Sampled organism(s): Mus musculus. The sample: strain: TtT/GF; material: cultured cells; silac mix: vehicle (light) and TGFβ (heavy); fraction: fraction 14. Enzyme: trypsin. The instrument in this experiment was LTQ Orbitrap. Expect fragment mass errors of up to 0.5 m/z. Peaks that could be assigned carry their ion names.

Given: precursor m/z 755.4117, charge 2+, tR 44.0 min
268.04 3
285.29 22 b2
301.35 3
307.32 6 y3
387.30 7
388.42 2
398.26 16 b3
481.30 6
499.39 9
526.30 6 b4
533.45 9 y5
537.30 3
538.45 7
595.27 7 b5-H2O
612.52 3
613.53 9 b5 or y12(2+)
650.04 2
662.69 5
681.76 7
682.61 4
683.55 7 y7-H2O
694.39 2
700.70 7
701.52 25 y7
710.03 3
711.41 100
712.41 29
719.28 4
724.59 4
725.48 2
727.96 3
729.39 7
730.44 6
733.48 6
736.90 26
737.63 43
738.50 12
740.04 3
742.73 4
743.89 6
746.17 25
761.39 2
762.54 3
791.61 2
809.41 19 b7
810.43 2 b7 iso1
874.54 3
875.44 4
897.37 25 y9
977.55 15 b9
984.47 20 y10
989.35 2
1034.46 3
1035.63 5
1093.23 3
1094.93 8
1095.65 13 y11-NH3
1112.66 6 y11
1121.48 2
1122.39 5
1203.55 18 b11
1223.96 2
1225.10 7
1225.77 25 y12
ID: FHIQSPVPAPEPGK[+6.0201]
Probability: 99%
Formula: C64[13C]6H106N18O19
Precursor mass error: +0.4 ppm
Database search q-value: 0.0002
Observed mass: 1508.809 Da
Stretches of unproven order: F1-H2, P6-V7, P8-A9, P10-E11, P12-K14